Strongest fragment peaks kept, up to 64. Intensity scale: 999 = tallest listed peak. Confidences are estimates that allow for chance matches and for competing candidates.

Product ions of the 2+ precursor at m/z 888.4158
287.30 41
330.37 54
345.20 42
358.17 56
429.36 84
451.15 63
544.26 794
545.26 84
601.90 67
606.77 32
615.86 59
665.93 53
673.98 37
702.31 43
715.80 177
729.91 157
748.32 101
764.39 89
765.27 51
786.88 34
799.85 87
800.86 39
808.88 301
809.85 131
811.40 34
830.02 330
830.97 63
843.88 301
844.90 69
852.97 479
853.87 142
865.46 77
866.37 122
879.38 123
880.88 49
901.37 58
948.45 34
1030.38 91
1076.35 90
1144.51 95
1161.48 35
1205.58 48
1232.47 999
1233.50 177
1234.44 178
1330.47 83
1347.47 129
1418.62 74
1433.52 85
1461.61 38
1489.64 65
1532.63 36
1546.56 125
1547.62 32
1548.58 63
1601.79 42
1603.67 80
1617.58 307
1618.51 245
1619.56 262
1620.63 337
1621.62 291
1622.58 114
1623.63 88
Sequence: [TMT6plex]-GAADK[TMT6plex]C[Nethylmaleimide]TC[Nethylmaleimide]C[Nethylmaleimide]A
Match probability: 0.99
Lower-ranked matches: none
Modifications: a TMT 6/10/11-plex tag on the N-terminus, a TMT 6/10/11-plex tag on K5, N-ethylmaleimide on C6, N-ethylmaleimide on C8 and N-ethylmaleimide on C9; Chemical formula: C68[13C]8H120N16[15N]2O24S3; Explained intensity: 38%; Cleavages seen: 8 of 9; From protein: Metallothionein-1 (Mt1, P02802); Residues: 52-61; Stretches of unproven order: C6-T7
Peak assignments:
ion	m/z
y6	1232.47
b4	544.26
b9 2+	843.88
y6 M+1	1233.50
b8 2+	729.91
y7	1347.47
precursor-H2O 2+	879.38
b4 M+1	545.26
b3	429.36
y7-NH3	1330.47
y8	1418.62
y9	1489.64
b7 2+	615.86
b5	901.37
b2	358.17
a2	330.37
b1	287.30

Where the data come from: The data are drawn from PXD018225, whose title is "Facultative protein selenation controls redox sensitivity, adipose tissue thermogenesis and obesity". The sample under study is from Mus musculus. The enzyme used for digestion was trypsin. Data were collected with CID fragmentation on LTQ Orbitrap Velos. Fragments were measured at unit resolution, so match them within 0.5 m/z.